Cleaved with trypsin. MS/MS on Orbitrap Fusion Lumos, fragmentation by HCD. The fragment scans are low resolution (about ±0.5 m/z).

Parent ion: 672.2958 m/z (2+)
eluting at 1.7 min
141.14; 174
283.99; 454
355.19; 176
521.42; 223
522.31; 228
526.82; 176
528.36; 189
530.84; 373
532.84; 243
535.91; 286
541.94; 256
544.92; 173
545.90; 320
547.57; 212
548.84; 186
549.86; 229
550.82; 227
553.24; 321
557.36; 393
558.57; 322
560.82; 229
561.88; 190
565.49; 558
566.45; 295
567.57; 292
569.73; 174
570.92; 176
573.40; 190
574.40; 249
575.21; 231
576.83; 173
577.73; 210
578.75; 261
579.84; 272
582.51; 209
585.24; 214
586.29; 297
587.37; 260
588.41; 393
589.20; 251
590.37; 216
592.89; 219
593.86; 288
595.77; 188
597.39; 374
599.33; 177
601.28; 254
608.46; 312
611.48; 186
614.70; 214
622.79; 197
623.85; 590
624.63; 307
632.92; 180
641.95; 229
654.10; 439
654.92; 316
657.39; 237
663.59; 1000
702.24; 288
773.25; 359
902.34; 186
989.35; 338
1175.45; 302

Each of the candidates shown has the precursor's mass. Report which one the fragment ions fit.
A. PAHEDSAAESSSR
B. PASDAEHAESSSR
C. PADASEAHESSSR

Best fit: C
A count of matched b and y ions gives 7 for A, 10 for B and 15 for C.

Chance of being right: 99%
Assignments: 702.24: y6 | 773.25: y7 | 902.34: y8 | 989.35: y9 | 530.84: y10^2+ | 1175.45: y11 | 588.41: y11^2+ | 623.85: y12^2+ | 283.99: b3 | 355.19: b4 | 141.14: a2 | 663.59: precursor-H2O^2+